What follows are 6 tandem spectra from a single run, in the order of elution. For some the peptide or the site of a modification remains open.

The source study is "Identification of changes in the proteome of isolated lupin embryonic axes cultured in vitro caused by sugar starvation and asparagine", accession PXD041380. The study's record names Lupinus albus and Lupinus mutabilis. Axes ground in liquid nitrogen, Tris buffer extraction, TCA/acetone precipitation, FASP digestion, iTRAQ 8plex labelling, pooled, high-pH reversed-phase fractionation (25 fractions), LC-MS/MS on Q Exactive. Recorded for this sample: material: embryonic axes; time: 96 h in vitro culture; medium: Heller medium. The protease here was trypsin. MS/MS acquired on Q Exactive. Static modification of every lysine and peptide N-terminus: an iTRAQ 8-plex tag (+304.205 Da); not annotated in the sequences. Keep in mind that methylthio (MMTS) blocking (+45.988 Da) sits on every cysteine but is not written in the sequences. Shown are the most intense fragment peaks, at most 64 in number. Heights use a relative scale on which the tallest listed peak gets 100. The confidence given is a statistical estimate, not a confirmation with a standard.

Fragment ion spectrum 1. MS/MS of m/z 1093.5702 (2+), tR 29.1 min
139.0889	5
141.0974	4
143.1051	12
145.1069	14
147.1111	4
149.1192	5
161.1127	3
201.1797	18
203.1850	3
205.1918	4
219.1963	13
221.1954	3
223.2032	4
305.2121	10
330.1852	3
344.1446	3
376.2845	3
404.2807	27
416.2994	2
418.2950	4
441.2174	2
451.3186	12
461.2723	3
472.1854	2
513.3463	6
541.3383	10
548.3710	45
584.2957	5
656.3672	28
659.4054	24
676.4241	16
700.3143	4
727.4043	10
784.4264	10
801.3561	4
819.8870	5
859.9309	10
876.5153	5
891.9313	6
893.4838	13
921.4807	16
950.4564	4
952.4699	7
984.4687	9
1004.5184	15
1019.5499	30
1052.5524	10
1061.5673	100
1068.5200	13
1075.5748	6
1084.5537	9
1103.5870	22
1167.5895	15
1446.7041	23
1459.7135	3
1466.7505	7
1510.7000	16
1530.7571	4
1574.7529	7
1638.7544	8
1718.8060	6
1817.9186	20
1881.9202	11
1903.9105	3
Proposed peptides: {"VHDAGHM[Oxidation]VPMDQPK": "high"}
Molecular formula: C80[13C]14H152N26[15N]2O27S2
Calculated monoisotopic mass: 2185.1234 Da
Peak assignments:
ion	m/z
y1	451.3186
y2	548.3710
y3	676.4241
y6	1019.5499
y11	1530.7571
y13++	891.9313
b1	404.2807
b2	541.3383
b3	656.3672
b4	727.4043
b5	784.4264
b6	921.4807
b7	1068.5200
b8	1167.5895
b8++	584.2957
b11	1510.7000
b12	1638.7544
b12++	819.8870
y3-NH3	659.4054
y13-CH4SO++	859.9309
b7-CH4SO	1004.5184
b8-CH4SO	1103.5870
b11-CH4SO	1446.7041
b13-NH3	1718.8060
a1	376.2845
a2	513.3463
a6	893.4838
prec-CH4SO++	1061.5673
prec-H2O++	1084.5537
PMDQ internal	472.1854
whole tag	305.2121

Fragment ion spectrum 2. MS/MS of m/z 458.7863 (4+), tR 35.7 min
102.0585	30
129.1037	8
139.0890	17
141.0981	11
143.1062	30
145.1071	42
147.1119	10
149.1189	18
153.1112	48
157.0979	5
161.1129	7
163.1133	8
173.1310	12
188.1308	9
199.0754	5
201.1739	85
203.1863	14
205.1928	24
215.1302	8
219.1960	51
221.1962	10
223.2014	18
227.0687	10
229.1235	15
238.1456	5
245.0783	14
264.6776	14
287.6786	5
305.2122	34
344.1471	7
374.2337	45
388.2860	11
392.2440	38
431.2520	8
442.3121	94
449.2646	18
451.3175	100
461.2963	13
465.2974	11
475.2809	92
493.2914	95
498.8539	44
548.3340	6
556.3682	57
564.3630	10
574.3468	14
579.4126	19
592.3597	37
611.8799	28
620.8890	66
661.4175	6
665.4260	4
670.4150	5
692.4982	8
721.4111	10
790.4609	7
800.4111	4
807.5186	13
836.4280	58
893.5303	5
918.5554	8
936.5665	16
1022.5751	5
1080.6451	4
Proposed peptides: {"MREDLKK": "high"}
Molecular formula: C59[13C]21H142N21[15N]3O21S
Calculated monoisotopic mass: 1831.1118 Da
Peak assignments:
ion	m/z
y1	451.3175
y2++	442.3121
y3++	498.8539
y4++	556.3682
y5++	620.8890
b2	592.3597
b4	836.4280
y5-H2O++	611.8799
b2-H2O	574.3468
b2-H2O++	287.6786
a2	564.3630
DLK internal	661.4175
EDLK internal	790.4609
whole tag	305.2122

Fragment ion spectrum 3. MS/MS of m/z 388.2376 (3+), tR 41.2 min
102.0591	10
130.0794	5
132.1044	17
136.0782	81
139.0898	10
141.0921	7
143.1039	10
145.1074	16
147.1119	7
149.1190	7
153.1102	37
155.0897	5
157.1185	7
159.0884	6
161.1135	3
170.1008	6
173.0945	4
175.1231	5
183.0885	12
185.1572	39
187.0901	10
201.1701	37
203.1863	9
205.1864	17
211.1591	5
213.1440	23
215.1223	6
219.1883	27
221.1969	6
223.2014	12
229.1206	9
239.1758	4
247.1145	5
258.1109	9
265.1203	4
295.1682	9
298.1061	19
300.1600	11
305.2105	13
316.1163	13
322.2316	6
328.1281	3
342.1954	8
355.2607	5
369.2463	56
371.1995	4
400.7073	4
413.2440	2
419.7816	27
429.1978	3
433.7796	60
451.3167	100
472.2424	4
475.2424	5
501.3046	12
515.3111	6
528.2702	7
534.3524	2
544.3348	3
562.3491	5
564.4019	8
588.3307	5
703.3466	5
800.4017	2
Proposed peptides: not identified

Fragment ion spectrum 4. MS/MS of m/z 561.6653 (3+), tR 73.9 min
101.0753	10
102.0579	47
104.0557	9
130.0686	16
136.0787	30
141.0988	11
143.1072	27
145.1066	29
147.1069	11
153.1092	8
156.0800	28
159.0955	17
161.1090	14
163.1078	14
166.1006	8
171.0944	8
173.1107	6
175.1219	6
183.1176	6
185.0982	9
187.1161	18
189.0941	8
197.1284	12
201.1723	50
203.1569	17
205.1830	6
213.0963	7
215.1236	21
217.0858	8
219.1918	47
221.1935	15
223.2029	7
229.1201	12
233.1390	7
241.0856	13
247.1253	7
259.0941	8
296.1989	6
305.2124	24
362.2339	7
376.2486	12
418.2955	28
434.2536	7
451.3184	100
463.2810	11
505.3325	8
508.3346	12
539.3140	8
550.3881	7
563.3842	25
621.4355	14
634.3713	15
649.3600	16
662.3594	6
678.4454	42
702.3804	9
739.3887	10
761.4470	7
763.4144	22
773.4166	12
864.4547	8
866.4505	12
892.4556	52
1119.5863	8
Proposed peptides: {"LSEEEIGGLK": "high"}
Molecular formula: C60[13C]14H127N17[15N]2O24
Calculated monoisotopic mass: 1681.9712 Da
Peak assignments:
ion	m/z
y1	451.3184
y4	678.4454
b1	418.2955
b2	505.3325
b3	634.3713
b4	763.4144
b5	892.4556
b8	1119.5863
whole tag	305.2124

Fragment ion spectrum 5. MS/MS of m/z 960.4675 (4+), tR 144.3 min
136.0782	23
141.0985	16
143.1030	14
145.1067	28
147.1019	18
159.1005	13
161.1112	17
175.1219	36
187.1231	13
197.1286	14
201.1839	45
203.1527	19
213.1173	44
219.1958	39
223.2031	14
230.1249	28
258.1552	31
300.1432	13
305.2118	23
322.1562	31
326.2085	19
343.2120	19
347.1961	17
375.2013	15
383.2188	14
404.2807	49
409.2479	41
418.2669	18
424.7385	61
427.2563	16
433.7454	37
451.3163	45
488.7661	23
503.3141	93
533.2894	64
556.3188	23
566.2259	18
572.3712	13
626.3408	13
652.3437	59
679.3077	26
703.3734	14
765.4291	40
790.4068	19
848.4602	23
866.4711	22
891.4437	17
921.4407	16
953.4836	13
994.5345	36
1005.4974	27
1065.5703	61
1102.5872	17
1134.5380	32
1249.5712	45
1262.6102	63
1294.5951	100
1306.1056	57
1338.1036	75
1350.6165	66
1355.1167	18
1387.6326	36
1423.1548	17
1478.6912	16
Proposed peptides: {"VVCLTQAVSPDELKEDEDYEEIIEDM[Oxidation]R": "high"}
Molecular formula: C149[13C]14H264N38[15N]2O59S3
Calculated monoisotopic mass: 3837.8460 Da
Peak assignments:
ion	m/z
y1	175.1219
y2	322.1562
y4	566.2259
y5	679.3077
y7	921.4407
y18++	1294.5951
y19++	1338.1036
y20++	1387.6326
y21++	1423.1548
b1	404.2807
b3	652.3437
b4	765.4291
b5	866.4711
b6	994.5345
b7	1065.5703
y2-CH4SO	258.1552
y19-CH4SO++	1306.1056
y22-NH3++	1478.6912
b5-H2O	848.4602
imm(Y)	136.0782
whole tag	305.2118

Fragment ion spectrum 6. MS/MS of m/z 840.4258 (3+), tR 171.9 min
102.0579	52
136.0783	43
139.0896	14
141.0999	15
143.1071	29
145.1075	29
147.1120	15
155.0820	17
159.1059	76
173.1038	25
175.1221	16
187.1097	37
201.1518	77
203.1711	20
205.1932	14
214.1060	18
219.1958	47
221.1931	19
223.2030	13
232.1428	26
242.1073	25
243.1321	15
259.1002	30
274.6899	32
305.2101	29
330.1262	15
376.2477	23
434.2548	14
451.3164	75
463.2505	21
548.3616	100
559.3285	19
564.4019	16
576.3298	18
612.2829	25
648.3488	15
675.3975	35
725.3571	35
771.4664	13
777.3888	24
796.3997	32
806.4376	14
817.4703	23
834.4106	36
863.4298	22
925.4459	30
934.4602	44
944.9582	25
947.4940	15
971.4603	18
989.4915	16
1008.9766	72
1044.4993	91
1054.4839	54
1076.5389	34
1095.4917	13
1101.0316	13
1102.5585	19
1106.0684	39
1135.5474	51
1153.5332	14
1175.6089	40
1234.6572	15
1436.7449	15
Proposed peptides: no confident match